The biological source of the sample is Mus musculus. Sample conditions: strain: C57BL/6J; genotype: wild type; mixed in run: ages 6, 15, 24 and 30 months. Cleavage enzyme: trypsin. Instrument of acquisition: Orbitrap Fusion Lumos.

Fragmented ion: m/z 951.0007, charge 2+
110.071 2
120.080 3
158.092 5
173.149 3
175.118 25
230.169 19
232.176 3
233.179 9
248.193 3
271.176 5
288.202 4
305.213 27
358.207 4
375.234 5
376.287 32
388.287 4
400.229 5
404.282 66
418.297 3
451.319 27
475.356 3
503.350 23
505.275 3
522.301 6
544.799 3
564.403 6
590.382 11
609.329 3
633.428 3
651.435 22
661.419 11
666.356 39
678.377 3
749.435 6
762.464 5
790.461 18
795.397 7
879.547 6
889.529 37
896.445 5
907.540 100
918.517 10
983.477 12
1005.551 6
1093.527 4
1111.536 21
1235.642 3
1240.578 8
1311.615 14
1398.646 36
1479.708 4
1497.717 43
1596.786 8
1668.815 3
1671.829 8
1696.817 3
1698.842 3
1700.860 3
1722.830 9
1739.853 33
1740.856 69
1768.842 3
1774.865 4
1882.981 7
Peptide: [TMTpro]-VVSAEQSTEGSFSLR
Confidence: 0.99
Calculated monoisotopic mass: 1899.9863 Da | Error: +0.3 ppm | Share of listed intensity explained: 53% | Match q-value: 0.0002 | From protein: Latent-transforming growth factor beta-binding protein 1 (Ltbp1, Q8CG19) | Location: 311-325 | Precursor neutral mass: 1899.987 Da
Marked peaks:
120.080  imm F
158.092  y1-NH3
175.118  y1
271.176  y2-NH3
288.202  y2
305.213  tag ion
358.207  y3-NH3
375.234  y3
376.287  a1
404.282  b1
475.356  a2
503.350  b2
505.275  y4-NH3
522.301  y4
590.382  b3
609.329  y5
633.428  a4
661.419  b4
666.356  y6
762.464  a5
790.461  b5
795.397  y7
896.445  y8
918.517  b6
983.477  y9
1005.551  b7
1093.527  y10-H2O
1111.536  y10
1235.642  b9
1240.578  y11
1311.615  y12
1398.646  y13
1479.708  y14-H2O
1497.717  y14